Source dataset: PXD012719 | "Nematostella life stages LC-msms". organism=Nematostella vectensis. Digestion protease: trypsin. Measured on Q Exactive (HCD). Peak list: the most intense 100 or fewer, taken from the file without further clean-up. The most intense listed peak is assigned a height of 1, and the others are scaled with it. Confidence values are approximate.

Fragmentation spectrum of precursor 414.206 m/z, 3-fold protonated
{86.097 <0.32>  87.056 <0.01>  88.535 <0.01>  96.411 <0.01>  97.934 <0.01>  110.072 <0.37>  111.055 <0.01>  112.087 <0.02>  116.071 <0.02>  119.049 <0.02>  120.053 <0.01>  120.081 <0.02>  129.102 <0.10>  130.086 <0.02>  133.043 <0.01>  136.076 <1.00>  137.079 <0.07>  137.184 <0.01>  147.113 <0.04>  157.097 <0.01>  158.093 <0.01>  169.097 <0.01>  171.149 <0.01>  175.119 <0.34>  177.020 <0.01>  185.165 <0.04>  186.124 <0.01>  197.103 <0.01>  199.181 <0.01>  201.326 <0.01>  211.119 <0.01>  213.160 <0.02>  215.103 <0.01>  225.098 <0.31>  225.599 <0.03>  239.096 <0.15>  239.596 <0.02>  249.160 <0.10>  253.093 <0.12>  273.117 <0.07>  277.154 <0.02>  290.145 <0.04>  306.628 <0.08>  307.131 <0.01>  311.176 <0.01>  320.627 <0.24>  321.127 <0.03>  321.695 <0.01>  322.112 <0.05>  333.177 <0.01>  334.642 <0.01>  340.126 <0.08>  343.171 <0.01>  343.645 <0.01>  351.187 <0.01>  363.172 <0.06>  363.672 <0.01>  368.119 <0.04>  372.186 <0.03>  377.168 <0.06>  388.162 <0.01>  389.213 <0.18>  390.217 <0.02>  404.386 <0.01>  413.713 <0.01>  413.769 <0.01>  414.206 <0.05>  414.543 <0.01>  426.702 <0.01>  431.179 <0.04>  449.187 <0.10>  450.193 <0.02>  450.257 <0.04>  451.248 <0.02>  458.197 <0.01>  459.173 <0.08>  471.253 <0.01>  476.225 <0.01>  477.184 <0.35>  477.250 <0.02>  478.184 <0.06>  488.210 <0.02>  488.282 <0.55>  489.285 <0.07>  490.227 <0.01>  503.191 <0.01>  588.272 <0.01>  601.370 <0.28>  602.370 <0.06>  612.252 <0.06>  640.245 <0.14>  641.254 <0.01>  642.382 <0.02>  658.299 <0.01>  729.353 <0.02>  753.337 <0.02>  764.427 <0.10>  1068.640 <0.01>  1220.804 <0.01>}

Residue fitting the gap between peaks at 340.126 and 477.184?
The difference is 137.058, which corresponds to histidine (H), residue mass 137.059.

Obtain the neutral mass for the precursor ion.
Applying (m/z − 1.00728) × 3 yields 1239.596 Da.

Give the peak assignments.
86.097: imm L/I, 110.072: imm H, 112.087: imm R-NH3, 136.076: imm Y, 137.079: imm Y iso1, 158.093: y1-NH3, 175.119: y1, 185.165: internal-IV-CO, 213.160: internal-IV, 215.103: internal-VD, 225.098: a2, 239.096: b4(2+), 239.596: b4(2+) iso1, 249.160: internal-YI-CO, 253.093: b2, 273.117: y2-NH3, 277.154: internal-YI, 290.145: y2, 320.627: b5(2+), 321.127: b5(2+) iso1, 322.112: b3-H2O, 340.126: b3, 372.186: y3-NH3, 377.168: b6(2+), 388.162: internal-SHY, 389.213: y3, 390.217: y3 iso1, 414.206: parent(3+), 414.543: parent(3+) iso1, 426.702: b7(2+), 449.187: a4, 450.193: a4 iso1, 451.248: y7(2+), 459.173: b4-H2O, 471.253: y4-NH3, 477.184: b4, 478.184: b4 iso1, 488.282: y4, 489.285: y4 iso1, 503.191: internal-DSHY, 601.370: y5, 602.370: y5 iso1, 612.252: a5, 640.245: b5, 641.254: b5 iso1, 753.337: b6, 764.427: y6

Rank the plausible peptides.
HDSHYIVVDR, 0.99